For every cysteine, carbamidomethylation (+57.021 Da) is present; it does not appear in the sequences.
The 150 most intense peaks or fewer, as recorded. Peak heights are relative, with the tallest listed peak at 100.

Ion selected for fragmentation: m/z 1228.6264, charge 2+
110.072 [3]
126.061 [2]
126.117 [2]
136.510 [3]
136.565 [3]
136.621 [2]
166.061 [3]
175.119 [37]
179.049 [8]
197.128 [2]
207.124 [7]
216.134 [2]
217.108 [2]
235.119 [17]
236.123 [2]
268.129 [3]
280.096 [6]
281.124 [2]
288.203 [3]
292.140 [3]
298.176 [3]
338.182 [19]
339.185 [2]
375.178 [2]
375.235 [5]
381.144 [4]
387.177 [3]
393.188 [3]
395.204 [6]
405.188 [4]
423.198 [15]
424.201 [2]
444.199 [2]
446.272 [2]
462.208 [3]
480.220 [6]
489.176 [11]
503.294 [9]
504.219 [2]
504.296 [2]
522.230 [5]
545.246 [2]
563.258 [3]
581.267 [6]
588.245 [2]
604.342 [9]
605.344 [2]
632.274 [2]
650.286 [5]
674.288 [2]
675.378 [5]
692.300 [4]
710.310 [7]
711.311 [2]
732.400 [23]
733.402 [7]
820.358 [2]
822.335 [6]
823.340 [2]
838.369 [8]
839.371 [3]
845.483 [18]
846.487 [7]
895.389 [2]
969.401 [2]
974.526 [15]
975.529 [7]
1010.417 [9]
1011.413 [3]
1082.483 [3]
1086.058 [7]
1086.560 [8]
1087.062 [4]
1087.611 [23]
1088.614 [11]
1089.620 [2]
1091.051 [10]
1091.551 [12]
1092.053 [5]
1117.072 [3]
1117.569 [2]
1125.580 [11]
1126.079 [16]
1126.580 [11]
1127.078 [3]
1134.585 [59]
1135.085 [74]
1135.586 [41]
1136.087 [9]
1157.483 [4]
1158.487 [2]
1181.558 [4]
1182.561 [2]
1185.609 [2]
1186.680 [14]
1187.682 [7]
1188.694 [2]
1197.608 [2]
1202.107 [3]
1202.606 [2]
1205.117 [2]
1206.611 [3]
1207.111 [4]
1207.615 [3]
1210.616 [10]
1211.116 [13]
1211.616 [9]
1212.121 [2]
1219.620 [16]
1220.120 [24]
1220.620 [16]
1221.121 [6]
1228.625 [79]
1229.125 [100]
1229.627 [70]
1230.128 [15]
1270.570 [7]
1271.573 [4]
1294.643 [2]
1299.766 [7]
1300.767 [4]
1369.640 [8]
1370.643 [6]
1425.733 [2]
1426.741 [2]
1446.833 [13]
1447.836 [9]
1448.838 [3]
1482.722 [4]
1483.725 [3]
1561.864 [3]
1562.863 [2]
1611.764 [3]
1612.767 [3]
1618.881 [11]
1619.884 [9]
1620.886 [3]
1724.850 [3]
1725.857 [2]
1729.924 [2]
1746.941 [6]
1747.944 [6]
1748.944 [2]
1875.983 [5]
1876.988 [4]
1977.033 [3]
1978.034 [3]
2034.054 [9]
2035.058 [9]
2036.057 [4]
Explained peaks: {"175.119": "y1 +R", "288.203": "y2 +L", "375.235": "y3 +S", "446.272": "y4 +A", "503.294": "y5 +G", "604.342": "y6 +T", "675.378": "y7 +A", "732.400": "y8 +G", "845.483": "y9 +L", "974.526": "y10 +E", "1087.611": "y11 +L", "1186.680": "y12 +V", "1299.766": "y13 +L", "1446.833": "y14 +F", "1561.864": "y15 +D", "1618.881": "y16 +G", "1746.941": "y17 +Q", "1875.983": "y18 +E", "1977.033": "y19 +T", "2034.054": "y20 +G", "1086.058": "y21++ +H", "1134.585": "y22++ +P", "423.198": "b4", "480.220": "b5 +G", "581.267": "b6 +T", "710.310": "b7 +E", "838.369": "b8 +Q", "895.389": "b9 +G", "1010.417": "b10 +D", "1157.483": "b11 +F", "1270.570": "b12 +L", "1369.640": "b13 +V", "1482.722": "b14 +L", "1611.764": "b15 +E", "1724.850": "b16 +L", "1729.924": "y17-NH3", "1125.580": "y22-H2O++", "268.129": "b3-H2O", "405.188": "b4-H2O", "462.208": "b5-H2O", "563.258": "b6-H2O", "692.300": "b7-H2O", "820.358": "b8-H2O", "395.204": "a4", "1219.620": "p-H2O++", "1228.625": "p++", "207.124": "internal-PH-CO", "235.119": "internal-PH", "292.140": "internal-PHG", "393.188": "internal-TPHG", "522.230": "internal-PHGTE", "650.286": "internal-PHGTEQ", "110.072": "imm. H", "236.123": "internal-PH isotope", "424.201": "b4 isotope", "504.296": "y5 isotope", "605.344": "y6 isotope", "711.311": "b7 isotope", "733.402": "y8 isotope", "839.371": "b8 isotope", "846.487": "y9 isotope", "975.529": "y10 isotope", "1011.413": "b10 isotope", "1086.560": "y21++ isotope", "1087.062": "y21++ 2nd isotope", "1088.614": "y11 isotope", "1089.620": "y11 2nd isotope", "1126.079": "y22-H2O++ isotope", "1126.580": "y22-H2O++ 2nd isotope", "1127.078": "y22-H2O++ 3rd isotope", "1135.085": "y22++ isotope", "1135.586": "y22++ 2nd isotope", "1136.087": "y22++ 3rd isotope", "1158.487": "b11 isotope", "1187.682": "y12 isotope", "1188.694": "y12 2nd isotope", "1220.120": "p-H2O++ isotope", "1220.620": "p-H2O++ 2nd isotope", "1221.121": "p-H2O++ 3rd isotope", "1229.125": "p++ isotope", "1229.627": "p++ 2nd isotope", "1230.128": "p++ 3rd isotope", "1271.573": "b12 isotope", "1300.767": "y13 isotope", "1370.643": "b13 isotope", "1447.836": "y14 isotope", "1448.838": "y14 2nd isotope", "1483.725": "b14 isotope", "1562.863": "y15 isotope", "1612.767": "b15 isotope", "1619.884": "y16 isotope", "1620.886": "y16 2nd isotope", "1725.857": "b16 isotope", "1747.944": "y17 isotope", "1748.944": "y17 2nd isotope", "1876.988": "y18 isotope", "1978.034": "y19 isotope", "2035.058": "y20 isotope", "2036.057": "y20 2nd isotope"}
Candidates, best first:
1) STPHGTEQGDFLVLELGATGASLR - 99%
Modifications: none
Molecular formula: C106H170N30O37
Calculated monoisotopic mass: 2455.2343 Da
Error: +1.6 ppm
Explained intensity: 84%
Backbone bonds with an ion: 22 of 23
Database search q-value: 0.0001
From protein: Hexokinase-3 (Hk3, Q3TRM8)
Neutral mass: 2455.238 Da

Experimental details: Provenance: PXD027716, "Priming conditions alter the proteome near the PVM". Derived from Mus musculus. The sample: strain: T. gondii ME49 expressing GFP and luciferase; material: bone marrow-derived dendritic cells; treatment: Toxoplasma gondii infection; time: 2 h post-infection. The digesting enzyme was trypsin. How were the spectra acquired? On Q Exactive HF, using HCD.